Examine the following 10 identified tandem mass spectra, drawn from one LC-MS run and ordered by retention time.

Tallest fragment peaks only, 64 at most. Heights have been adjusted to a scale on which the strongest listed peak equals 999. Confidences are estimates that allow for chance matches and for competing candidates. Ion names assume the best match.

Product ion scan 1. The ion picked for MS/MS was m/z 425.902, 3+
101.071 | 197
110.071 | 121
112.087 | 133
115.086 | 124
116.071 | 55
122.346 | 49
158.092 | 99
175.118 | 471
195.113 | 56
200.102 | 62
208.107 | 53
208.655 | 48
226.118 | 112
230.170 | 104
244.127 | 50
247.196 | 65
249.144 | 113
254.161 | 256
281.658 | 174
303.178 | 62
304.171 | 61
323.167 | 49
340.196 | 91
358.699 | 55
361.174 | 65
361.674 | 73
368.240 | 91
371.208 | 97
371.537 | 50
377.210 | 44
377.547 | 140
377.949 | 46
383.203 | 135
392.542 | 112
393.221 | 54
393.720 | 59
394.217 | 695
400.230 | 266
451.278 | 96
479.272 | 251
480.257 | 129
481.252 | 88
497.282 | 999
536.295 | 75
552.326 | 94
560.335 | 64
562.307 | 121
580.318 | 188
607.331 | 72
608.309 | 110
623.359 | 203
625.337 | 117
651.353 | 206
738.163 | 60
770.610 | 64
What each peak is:
imm(Q): 101.071
imm(R-NH3): 112.087
y1-NH3: 158.092
y1: 175.118
int PP: 195.113
int AQ: 200.102
int PQ: 226.118
y4^2+: 249.144
b2: 254.161
b5-H2O^2+: 281.658
y2: 303.178
y3-NH3: 383.203
y3: 400.230
a4: 451.278
b4: 479.272
y4-NH3: 480.257
y4: 497.282
a5: 552.326
b5-H2O: 562.307
b5: 580.318
y5-NH3: 608.309
a6: 623.359
y5: 625.337
b6: 651.353
Best match: RPPQTAQPPQR
Estimated confidence: firm

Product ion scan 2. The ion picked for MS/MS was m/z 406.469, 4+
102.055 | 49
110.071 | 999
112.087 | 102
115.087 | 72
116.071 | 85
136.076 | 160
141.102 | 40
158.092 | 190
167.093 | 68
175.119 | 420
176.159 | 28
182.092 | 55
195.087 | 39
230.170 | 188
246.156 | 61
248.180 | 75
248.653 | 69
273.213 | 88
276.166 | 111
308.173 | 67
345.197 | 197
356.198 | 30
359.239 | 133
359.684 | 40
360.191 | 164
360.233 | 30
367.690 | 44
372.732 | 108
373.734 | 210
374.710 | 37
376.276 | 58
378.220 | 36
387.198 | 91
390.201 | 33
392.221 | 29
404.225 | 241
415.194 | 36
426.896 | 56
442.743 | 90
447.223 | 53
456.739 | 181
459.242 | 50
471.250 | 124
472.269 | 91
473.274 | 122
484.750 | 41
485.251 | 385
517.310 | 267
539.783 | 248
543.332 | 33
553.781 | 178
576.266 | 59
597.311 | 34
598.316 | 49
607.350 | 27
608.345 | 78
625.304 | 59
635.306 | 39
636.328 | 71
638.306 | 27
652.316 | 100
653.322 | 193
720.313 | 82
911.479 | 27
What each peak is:
imm(E): 102.055
imm(H): 110.071
imm(R-NH3): 112.087
y1-NH3: 158.092
int GH-CO: 167.093
y1: 175.119
int GH: 195.087
intact tag: 230.170
y2: 276.166
b3^2+: 308.173
b1: 345.197
y6^2+: 356.198
y3-NH3: 387.198
b5^2+: 392.221
y3: 404.225
y11^3+: 426.896
b6^2+: 456.739
b2: 459.242
b7^2+: 485.251
y4: 517.310
b8^2+: 553.781
b3-NH3: 598.316
y8: 911.479
Best match: [+229.1629]-N[+0.9840]NRPAEGHLQTR
Estimated confidence: good
Other candidates: [+229.1629]-NN[+0.9840]RPAEGHLQTR (speculative)

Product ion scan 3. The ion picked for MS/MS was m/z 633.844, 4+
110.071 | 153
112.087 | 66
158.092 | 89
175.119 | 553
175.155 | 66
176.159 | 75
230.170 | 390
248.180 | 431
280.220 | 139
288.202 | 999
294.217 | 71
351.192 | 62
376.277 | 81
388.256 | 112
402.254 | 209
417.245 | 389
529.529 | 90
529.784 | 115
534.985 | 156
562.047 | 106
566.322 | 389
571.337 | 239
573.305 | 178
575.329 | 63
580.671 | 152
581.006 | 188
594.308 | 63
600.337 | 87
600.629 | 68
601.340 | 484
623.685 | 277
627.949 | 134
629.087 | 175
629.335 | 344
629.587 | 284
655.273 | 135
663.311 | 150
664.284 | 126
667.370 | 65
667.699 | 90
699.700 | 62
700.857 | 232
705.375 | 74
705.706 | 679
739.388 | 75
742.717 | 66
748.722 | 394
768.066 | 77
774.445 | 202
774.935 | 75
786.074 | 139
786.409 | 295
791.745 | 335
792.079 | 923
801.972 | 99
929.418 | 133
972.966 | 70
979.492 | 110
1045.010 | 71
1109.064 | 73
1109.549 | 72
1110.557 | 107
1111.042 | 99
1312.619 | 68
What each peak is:
imm(H): 110.071
imm(R-NH3): 112.087
y1-NH3: 158.092
y1: 175.119
intact tag: 230.170
y2: 288.202
b1^2+: 294.217
b3^2+: 402.254
y3: 417.245
b8^3+: 534.985
b6^2+: 566.322
b9^3+: 580.671
b9^3+ 13C: 581.006
b10^3+: 623.685
precursor-H2O^4+: 629.087
precursor-NH3^4+: 629.335
precursor-NH3^4+ 13C: 629.587
y5: 663.311
b11^3+: 667.370
b11^3+ 13C: 667.699
y9^2+: 700.857
b12^3+: 705.706
b13^3+: 748.722
b14^3+: 786.409
b8^2+: 801.972
y7: 929.418
y14^2+: 972.966
Best match: [+229.1629]-K[+229.1629]SEVNDK[+229.1629]NHEMDEIR via the M+1 peak
Estimated confidence: firm

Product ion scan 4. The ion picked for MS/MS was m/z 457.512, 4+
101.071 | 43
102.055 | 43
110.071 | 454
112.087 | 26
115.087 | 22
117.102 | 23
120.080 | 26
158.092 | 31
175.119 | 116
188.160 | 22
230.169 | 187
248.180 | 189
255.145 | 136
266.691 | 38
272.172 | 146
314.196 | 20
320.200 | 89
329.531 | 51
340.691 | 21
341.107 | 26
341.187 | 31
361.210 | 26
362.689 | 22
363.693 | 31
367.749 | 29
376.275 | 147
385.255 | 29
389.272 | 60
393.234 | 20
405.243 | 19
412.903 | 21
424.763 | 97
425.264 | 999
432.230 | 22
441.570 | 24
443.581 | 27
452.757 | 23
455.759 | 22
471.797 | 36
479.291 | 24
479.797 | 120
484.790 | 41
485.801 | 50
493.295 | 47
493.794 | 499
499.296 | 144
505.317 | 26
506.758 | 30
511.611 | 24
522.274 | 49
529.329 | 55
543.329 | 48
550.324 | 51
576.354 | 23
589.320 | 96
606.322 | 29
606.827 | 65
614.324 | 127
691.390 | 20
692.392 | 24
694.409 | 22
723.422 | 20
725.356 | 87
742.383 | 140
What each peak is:
imm(Q): 101.071
imm(H): 110.071
imm(R-NH3): 112.087
imm(F): 120.080
y1-NH3: 158.092
y1: 175.119
intact tag: 230.169
y2-NH3: 255.145
y2: 272.172
b4^3+: 329.531
b2^2+: 367.749
y3: 385.255
b6^3+: 405.243
b3^2+: 425.264
b7^3+: 443.581
b4-H2O^2+: 484.790
b4^2+: 493.794
y4: 499.296
b5^2+: 543.329
y5: 614.324
y6-NH3: 725.356
y6: 742.383
Best match: [+229.1629]-FK[+229.1629]DHVQN[+0.9840]NLPR
Estimated confidence: good

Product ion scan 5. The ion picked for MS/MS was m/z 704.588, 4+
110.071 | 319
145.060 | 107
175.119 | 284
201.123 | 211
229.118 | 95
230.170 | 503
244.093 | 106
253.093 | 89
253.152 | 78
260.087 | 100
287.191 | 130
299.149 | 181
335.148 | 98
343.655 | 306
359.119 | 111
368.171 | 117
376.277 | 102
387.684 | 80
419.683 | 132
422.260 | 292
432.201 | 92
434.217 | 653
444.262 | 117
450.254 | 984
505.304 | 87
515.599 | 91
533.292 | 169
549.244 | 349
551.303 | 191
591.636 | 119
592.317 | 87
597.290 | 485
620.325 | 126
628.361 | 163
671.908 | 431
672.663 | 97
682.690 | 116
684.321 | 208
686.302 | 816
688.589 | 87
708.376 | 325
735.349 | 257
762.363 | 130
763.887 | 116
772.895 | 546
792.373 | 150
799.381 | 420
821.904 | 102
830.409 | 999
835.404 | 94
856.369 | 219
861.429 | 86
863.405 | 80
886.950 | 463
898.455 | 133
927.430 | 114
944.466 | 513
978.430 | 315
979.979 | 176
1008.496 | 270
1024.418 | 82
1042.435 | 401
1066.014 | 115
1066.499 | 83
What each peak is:
imm(H): 110.071
y1: 175.119
int DI-CO: 201.123
int DI: 229.118
intact tag: 230.170
int N[+0.9840]GA: 244.093
int HD: 253.093
int SN[+0.9840]G: 260.087
b1: 287.191
y2: 335.148
y5^2+: 343.655
int N[+0.9840]GAD: 359.119
a2: 422.260
y3: 434.217
b2: 450.254
y10^3+: 515.599
b3-CH4SO: 533.292
y4: 549.244
y12^3+: 591.636
b3: 597.290
b4-CH4SO: 620.325
y8^2+: 628.361
y15^3+: 672.663
b4: 684.321
y5: 686.302
y9^2+: 708.376
b5-CH4SO: 735.349
int DEC[+57.0215]K[+229.1629]: 762.363
y10-H2O^2+: 763.887
y10^2+: 772.895
b6-CH4SO: 792.373
y6: 799.381
y11-NH3^2+: 821.904
y11^2+: 830.409
b6: 856.369
b7-CH4SO: 863.405
y12^2+: 886.950
y7: 898.455
y13^2+: 944.466
b8-CH4SO: 978.430
y14^2+: 979.979
b8-H2O: 1024.418
b8: 1042.435
y16^2+: 1066.014
Best match: [+229.1629]-GYM[+15.9949]SN[+0.9840]GADIDEC[+57.0215]K[+229.1629]VIHDVC[+57.0215]R via the M+1 peak
Estimated confidence: good

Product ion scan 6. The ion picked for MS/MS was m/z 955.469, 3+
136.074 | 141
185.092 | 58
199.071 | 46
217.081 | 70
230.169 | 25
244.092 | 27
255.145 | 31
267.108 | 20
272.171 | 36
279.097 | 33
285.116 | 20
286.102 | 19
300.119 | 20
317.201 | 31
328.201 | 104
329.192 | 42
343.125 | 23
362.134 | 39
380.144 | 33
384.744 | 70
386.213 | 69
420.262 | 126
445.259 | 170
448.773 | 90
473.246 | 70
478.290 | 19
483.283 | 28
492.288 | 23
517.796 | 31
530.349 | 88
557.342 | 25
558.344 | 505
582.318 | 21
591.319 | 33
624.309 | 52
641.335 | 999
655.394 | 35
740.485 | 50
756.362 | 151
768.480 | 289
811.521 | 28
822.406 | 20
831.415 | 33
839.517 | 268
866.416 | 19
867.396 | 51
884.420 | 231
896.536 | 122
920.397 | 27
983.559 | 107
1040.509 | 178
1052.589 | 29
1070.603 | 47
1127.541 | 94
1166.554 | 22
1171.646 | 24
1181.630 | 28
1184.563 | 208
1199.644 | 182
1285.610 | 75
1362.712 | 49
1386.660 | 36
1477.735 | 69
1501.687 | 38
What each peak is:
imm(Y): 136.074
int SE-H2O: 199.071
int SE: 217.081
intact tag: 230.169
int QD: 244.092
y2-NH3: 255.145
y2: 272.171
int YD: 279.097
b1: 317.201
y3: 329.192
int SEY-H2O: 362.134
int SEY: 380.144
y4: 386.213
b2: 445.259
y5: 473.246
a3: 530.349
b3: 558.344
y7-NH3: 624.309
y7: 641.335
b4: 655.394
a5: 740.485
y8: 756.362
b5: 768.480
a6: 811.521
b6: 839.517
y9-H2O: 866.416
y9-NH3: 867.396
y9: 884.420
b7: 896.536
y11: 1040.509
b9-H2O: 1052.589
b9: 1070.603
y12: 1127.541
y13-H2O: 1166.554
a10: 1171.646
b10-H2O: 1181.630
y13: 1184.563
b10: 1199.644
y14: 1285.610
b11: 1362.712
y15: 1386.660
b12: 1477.735
y16: 1501.687
Best match: [+229.1629]-SQLPLAGSSEYDTTGSGVQDPASGGPR via the M+1 peak
Estimated confidence: firm

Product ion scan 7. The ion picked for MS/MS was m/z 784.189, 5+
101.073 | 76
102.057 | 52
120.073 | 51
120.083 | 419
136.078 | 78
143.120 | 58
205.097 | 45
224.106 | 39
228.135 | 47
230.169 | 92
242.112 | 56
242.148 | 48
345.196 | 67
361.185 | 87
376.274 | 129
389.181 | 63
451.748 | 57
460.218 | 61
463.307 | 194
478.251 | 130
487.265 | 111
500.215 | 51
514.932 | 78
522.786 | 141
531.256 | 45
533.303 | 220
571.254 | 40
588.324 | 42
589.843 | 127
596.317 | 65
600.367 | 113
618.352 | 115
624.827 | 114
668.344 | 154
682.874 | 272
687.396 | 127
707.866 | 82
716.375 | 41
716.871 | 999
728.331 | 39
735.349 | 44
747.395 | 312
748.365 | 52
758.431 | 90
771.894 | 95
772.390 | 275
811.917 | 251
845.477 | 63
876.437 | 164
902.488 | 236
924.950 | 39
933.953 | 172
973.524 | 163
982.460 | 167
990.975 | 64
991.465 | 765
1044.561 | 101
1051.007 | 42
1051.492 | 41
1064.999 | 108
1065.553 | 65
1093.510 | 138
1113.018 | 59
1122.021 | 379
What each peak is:
imm(F): 120.083
int FG: 205.097
int GGL: 228.135
intact tag: 230.169
int PSG: 242.112
int LQ: 242.148
b1: 345.196
y1: 376.274
int PSGF: 389.181
y7^2+: 451.748
int PSGFA: 460.218
y2: 463.307
y13^3+: 478.251
y8^2+: 487.265
y9^2+: 522.786
int PSGFAA: 531.256
b5^2+: 533.303
b6^2+: 589.843
y10^2+: 596.317
y3: 600.367
b7^2+: 618.352
y11^2+: 624.827
y12^2+: 668.344
b8^2+: 682.874
y4: 687.396
y13-H2O^2+: 707.866
y13^2+: 716.871
b9^2+: 747.395
y5: 758.431
y14-H2O^2+: 771.894
y14-NH3^2+: 772.390
b10^2+: 811.917
b11^2+: 876.437
y7: 902.488
b12-H2O^2+: 924.950
b12^2+: 933.953
y8: 973.524
b13-H2O^2+: 982.460
b13^2+: 991.465
y9: 1044.561
b14^2+: 1064.999
b15^2+: 1093.510
b16-H2O^2+: 1113.018
b16^2+: 1122.021
Best match: [+229.1629]-DK[+229.1629]FTDLGEEEEDDFGGLQPSGFAAGSASHSK[+229.1629] via the M+1 peak
Estimated confidence: firm

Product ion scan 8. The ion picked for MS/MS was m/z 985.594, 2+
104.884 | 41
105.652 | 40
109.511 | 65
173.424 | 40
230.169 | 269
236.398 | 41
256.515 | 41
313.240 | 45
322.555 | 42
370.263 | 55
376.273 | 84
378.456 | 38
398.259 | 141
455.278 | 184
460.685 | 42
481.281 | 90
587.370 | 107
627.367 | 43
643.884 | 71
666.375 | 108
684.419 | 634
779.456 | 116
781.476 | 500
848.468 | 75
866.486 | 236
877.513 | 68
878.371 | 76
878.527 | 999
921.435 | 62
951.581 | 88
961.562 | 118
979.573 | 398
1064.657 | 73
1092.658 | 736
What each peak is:
intact tag: 230.169
a2: 370.263
y1: 376.273
b2: 398.259
b3: 455.278
y4: 587.370
b6: 666.375
y5: 684.419
b7: 779.456
y6: 781.476
b8: 866.486
y7: 878.527
a9: 951.581
b9-H2O: 961.562
b9: 979.573
a10: 1064.657
b10: 1092.658
Best match: [+229.1629]-PAGPGGLSLLPPPPGGK[+229.1629]
Estimated confidence: firm

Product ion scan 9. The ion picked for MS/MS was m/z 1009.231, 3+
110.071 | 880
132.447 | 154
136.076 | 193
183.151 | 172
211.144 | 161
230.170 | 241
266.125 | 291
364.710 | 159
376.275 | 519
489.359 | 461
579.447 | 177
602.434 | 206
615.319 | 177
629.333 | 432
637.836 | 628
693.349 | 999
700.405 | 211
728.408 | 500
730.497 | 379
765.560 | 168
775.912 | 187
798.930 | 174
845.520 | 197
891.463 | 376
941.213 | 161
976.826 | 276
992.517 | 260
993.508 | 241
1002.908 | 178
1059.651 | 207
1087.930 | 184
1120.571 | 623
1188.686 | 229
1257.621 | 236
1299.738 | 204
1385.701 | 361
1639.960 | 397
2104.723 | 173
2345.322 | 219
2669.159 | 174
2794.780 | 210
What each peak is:
imm(H): 110.071
imm(Y): 136.076
int PL: 211.144
intact tag: 230.170
y1: 376.275
y2: 489.359
y3: 602.434
b9^2+: 629.333
b10^2+: 693.349
b5: 728.408
y4: 730.497
y5: 845.520
b6: 891.463
b7: 992.517
precursor-H2O^3+: 1002.908
y7: 1059.651
b8: 1120.571
y8: 1188.686
b9: 1257.621
y9-NH3: 1299.738
b10: 1385.701
y12: 1639.960
Best match: [+229.1629]-GVENVYTQHQPLLQETLDQLIK[+229.1629] via the M+1 peak
Estimated confidence: firm

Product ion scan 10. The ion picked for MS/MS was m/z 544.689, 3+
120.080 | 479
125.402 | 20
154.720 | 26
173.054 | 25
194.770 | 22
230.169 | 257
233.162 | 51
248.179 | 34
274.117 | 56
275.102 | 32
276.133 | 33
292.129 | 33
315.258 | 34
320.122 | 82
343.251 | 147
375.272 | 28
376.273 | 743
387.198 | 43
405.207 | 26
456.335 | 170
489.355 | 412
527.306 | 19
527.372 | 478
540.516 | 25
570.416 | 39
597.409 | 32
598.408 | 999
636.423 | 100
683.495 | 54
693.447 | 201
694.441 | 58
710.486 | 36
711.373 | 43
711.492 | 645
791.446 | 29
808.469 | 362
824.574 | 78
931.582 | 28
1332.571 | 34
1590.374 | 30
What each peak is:
imm(F): 120.080
int N[+0.9840]G: 173.054
intact tag: 230.169
a1: 315.258
int N[+0.9840]GF: 320.122
b1: 343.251
y1: 376.273
b2: 456.335
y2: 489.355
b3: 527.372
a4: 570.416
b4: 598.408
y3: 636.423
a5: 683.495
y4: 693.447
b5: 711.492
y5-NH3: 791.446
y5: 808.469
b6: 824.574
Best match: [+229.1629]-LLAALIN[+0.9840]GFIK[+229.1629]
Estimated confidence: good

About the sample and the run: The origin of the sample is Gallus gallus. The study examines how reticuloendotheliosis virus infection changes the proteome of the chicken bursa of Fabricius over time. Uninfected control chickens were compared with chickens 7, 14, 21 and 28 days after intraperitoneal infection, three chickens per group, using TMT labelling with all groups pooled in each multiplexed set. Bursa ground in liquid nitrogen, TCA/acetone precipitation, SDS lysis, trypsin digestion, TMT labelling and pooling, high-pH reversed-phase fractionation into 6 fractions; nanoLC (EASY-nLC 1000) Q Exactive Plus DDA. Digestion was done with trypsin. Instrument: Q Exactive Plus; fragmentation: HCD.